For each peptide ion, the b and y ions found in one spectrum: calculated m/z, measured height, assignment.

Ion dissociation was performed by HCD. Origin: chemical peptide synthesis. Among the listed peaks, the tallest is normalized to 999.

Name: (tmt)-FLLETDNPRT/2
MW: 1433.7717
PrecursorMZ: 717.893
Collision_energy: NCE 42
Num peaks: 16
276.167 70 y2
373.219 330 y3
377.239 899 b1
487.262 999 y4
490.323 829 b2
602.289 150 y5
603.407 509 b3
703.337 170 y6
732.449 460 b4
832.380 100 y7
833.497 70 b5
945.464 140 y8
948.524 559 b6
1058.548 180 y9
1062.567 160 b7
1159.620 70 b8

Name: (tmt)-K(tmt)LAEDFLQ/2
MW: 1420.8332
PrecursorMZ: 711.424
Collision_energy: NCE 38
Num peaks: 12
147.076 110 y1
260.160 40 y2
450.800 50 b4^2
508.313 999 b5^2
581.847 270 b6^2
587.428 40 b1
638.389 80 b7^2
700.512 10 b2
771.549 10 b3
900.592 10 b4
1015.619 90 b5
1162.687 30 b6

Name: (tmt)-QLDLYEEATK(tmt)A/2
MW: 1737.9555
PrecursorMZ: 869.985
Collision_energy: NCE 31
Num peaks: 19
358.229 549 b1
447.313 200 y2
471.313 260 b2
548.361 210 y3
586.340 999 b3
619.398 270 y4
699.424 280 b4
748.440 240 y5
825.461 480 b10^2
862.487 260 b5
877.483 250 y6
991.530 180 b6
1040.546 280 y7
1120.572 160 b7
1153.630 480 y8
1191.609 110 b8
1268.657 240 y9
1292.657 90 b9
1381.741 190 y10

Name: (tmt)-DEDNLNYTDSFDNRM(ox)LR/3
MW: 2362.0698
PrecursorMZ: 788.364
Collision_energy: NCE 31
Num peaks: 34
175.119 340 y1
288.203 70 y2
296.173 20 y4^2
345.197 150 b1
353.195 829 y5^2
410.708 30 y6^2
435.238 40 y3
474.240 100 b2
484.243 20 y7^2
527.759 999 y8^2
585.272 30 y9^2
589.267 500 b3
635.796 20 y10^2
703.310 440 b4
705.382 30 y5
717.328 30 y11^2
774.349 70 y12^2
816.394 300 b5
820.409 10 y6
830.891 20 y13^2
887.912 210 y14^2
930.437 410 b6
945.426 50 y15^2
964.927 80 b14^2
1009.947 70 y16^2
1038.444 50 b15^2
1054.510 40 y8
1093.500 180 b7
1094.986 100 b16^2
1194.548 30 b8
1309.575 430 b9
1396.607 20 b10
1543.675 10 b11
1658.702 170 b12

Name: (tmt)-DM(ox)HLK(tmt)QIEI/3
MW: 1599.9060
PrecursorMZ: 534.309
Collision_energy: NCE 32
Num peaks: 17
132.102 103 y1
261.145 103 y2
315.149 793 b3^2
345.197 999 b1
371.691 345 b4^2
374.229 69 y3
492.233 172 b2
502.287 69 y4
550.320 965 b5^2
555.348 69 y7^2
614.350 620 b6^2
628.865 241 y8^2
629.291 483 b3
670.892 207 b7^2
735.413 207 b8^2
859.545 517 y5
972.629 138 y6

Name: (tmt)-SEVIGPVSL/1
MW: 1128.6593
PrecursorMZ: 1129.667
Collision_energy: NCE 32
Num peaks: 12
219.134 10 y2
317.202 70 b1
415.255 50 y4
446.245 599 b2
472.277 40 y5
545.313 999 b3
585.361 20 y6
658.397 739 b4
715.419 410 b5
812.472 40 b6
911.540 120 b7
998.572 60 b8

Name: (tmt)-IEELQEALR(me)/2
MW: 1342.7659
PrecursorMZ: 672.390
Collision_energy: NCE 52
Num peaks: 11
189.135 999 y1
302.219 50 y2
343.254 360 b1
373.256 140 y3
472.297 500 b2
502.298 20 y4
601.339 769 b3
714.424 200 b4
743.441 20 y6
842.482 90 b5
971.525 20 b6

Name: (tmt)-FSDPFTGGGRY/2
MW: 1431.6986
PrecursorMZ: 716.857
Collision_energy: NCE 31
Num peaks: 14
377.239 60 b1
464.271 30 b2
509.247 20 y5
579.298 999 b3
610.294 10 y6
626.320 80 b10^2
676.350 20 b4
823.419 40 b5
854.416 859 y8
924.466 30 b6
969.442 10 y9
981.488 10 b7
1038.509 10 b8
1056.474 40 y10

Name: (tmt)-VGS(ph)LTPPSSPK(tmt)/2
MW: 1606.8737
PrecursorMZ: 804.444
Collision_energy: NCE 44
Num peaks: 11
329.239 460 b1
372.726 20 y5^2
376.276 360 y1
386.260 350 b2
421.253 30 y6^2
473.328 999 y2
560.361 200 y3
647.393 140 y4
744.445 290 y5
841.498 370 y6
942.546 10 y7